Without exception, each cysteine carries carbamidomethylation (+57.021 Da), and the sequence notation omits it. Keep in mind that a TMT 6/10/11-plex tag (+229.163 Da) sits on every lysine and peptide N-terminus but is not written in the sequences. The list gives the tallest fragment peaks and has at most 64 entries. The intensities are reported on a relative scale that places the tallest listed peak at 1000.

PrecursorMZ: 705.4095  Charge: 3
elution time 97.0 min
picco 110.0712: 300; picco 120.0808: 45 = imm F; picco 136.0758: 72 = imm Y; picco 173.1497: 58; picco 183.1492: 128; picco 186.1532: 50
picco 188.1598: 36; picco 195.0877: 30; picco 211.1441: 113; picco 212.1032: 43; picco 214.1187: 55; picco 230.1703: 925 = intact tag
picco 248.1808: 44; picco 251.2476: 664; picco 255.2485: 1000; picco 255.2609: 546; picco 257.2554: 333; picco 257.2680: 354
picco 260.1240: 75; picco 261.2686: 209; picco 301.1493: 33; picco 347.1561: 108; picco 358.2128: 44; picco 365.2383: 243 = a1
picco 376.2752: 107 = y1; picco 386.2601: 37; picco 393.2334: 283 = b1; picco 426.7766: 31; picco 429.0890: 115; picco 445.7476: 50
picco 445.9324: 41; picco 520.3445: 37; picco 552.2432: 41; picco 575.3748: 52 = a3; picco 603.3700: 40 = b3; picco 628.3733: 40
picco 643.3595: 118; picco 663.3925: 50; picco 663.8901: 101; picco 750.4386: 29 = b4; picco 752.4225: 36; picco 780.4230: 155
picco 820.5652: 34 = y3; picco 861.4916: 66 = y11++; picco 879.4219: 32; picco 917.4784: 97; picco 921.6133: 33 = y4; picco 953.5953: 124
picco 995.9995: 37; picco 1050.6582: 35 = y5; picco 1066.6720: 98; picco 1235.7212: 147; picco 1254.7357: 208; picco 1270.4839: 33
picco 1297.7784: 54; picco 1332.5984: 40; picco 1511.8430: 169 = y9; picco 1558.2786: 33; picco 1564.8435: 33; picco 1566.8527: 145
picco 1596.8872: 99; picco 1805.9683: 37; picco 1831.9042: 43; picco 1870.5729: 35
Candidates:
1) YPIFEGQETSKK: 0.99
Elemental formula: C89[13C]12H159N18[15N]3O27 | Cleavages seen: 7 of 11 | Taxon: Cyprinodon variegatus | Order taken from the database: P2-I3, E5-Q7, S10-K11

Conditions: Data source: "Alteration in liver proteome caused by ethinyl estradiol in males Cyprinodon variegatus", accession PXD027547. Source organism: Cyprinodon variegatus. Conditions of this sample: run type: fraction series; material: liver; sex: male; TMT mix: 5 ethinyl estradiol 100 ng/L pools and 5 solvent control (DMSO) pools; time: 7 days exposure. Digestion was done with trypsin. Acquired on LTQ Orbitrap Elite.